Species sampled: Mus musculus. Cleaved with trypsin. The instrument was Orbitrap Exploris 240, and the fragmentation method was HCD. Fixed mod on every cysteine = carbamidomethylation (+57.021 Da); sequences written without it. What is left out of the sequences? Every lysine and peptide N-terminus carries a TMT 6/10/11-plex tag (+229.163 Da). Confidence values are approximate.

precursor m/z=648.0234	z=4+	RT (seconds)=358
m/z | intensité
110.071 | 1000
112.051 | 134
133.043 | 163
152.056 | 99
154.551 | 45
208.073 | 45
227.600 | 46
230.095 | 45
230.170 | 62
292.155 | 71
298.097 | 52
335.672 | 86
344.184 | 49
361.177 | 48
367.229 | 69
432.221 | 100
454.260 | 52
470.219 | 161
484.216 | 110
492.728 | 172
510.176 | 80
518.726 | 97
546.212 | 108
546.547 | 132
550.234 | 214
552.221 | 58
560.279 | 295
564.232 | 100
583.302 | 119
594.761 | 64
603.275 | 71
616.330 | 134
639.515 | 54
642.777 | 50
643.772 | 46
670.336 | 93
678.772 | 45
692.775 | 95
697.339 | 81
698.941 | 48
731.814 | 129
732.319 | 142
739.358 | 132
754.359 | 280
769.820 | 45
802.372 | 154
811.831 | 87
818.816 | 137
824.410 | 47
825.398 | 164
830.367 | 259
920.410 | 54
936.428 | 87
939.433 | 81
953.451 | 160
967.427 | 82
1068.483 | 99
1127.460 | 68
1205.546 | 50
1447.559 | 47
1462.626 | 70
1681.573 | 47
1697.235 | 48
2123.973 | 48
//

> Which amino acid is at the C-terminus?
Glutamate, i.e. E.

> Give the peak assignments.
110.071 imm H; 133.043 imm C(cam); 230.170 cleaved tag; 292.155 b3++; 298.097 int CH; 335.672 b4++; 367.229 b1; 432.221 y3; 454.260 b2; 484.216 b6++; 510.176 int PCHD; 546.212 b11+++; 546.547 b11+++ M+1; 560.279 y4; 564.232 b7++; 583.302 b3; 594.761 y10-NH3++; 603.275 y10++; 643.772 prec-NH3++++; 670.336 b4; 692.775 b9++; 697.339 y5; 731.814 y12++; 732.319 y12++ M+1; 754.359 y6; 802.372 a5; 811.831 y13++; 818.816 b11++; 825.398 y7; 830.367 b5; 936.428 y8-NH3; 939.433 a6; 953.451 y8; 967.427 b6; 1068.483 y9; 1127.460 b7; 1205.546 y10; 1462.626 y12

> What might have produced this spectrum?
HSESCHCPCHDQAGHQQRE
Match confidence: high, 99%

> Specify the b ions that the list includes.
b1, b2, b3, b4, b5, b6, b7, b9 and b11.

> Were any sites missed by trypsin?
1 altogether: after R18.